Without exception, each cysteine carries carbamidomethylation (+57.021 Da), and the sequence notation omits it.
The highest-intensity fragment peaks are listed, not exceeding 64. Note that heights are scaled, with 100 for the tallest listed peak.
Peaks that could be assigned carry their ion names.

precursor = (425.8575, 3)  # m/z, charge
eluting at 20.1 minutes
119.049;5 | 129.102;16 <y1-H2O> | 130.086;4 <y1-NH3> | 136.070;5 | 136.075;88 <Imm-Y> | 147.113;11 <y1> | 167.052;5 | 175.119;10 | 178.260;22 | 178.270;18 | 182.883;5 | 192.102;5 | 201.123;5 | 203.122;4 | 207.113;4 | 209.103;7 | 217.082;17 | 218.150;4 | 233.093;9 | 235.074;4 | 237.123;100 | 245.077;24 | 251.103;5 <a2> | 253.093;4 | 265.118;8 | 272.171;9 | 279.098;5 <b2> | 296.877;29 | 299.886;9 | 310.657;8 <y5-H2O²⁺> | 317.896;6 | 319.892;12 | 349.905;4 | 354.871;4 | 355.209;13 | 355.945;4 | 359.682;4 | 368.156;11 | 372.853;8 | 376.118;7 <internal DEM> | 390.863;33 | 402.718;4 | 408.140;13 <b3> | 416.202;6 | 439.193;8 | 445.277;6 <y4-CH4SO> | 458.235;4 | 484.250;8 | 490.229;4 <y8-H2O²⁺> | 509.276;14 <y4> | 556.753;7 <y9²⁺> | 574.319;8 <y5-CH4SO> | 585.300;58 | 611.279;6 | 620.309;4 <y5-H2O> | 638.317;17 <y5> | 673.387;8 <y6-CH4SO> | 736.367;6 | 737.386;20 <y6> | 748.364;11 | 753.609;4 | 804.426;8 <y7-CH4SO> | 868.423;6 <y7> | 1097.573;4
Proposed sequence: YDEMVESM[Oxidation]KK (prob. 99%)
Modifications: oxidation on M8 | Calculated mass: 1274.5523 Da | Precursor error: -1.3 ppm | Backbone bonds with an ion: 7 of 9 | Residues the ladder does not order: S7-K9

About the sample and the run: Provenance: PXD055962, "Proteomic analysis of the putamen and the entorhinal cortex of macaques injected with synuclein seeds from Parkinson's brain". Experimental condition: organism: Papio (baboon). Peptides were produced with trypsin as the protease. Fragment spectra were generated by HCD and measured on Orbitrap Fusion Lumos.